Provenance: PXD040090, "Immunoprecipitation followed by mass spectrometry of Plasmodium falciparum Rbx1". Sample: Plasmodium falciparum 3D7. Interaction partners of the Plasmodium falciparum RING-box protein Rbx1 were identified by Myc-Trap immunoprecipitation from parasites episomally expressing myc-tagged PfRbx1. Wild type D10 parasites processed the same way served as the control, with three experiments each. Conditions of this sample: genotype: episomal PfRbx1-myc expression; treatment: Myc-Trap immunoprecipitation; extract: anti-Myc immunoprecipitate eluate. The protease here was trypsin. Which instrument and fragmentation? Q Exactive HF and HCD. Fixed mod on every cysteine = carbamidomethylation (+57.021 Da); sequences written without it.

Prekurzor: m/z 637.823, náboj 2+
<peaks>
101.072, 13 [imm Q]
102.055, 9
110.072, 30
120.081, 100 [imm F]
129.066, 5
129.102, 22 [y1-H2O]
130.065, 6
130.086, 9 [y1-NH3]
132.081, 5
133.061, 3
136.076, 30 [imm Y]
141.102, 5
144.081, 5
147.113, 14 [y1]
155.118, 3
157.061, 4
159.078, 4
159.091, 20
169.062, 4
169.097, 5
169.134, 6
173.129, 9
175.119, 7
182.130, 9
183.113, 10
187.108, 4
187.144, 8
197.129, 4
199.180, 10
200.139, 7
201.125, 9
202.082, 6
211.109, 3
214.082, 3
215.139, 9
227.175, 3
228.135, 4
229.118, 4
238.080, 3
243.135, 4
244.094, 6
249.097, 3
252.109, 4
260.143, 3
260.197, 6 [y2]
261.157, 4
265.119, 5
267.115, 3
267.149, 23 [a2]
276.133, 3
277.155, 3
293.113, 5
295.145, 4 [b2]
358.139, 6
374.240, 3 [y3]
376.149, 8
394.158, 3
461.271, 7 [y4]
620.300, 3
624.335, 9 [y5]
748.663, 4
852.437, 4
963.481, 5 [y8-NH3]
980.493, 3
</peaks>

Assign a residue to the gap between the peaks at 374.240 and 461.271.
Spacing 87.031 -> serine (S), residue mass 87.032.

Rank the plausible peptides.
1. FFQDIYSNIK: 99%

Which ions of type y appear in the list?
y1, y2, y3, y4 and y5.

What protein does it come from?
Cyclin-dependent kinases regulatory subunit (PF3D7_0105800, Q8I283), residues 479 to 488.

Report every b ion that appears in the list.
b2.

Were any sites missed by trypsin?
None.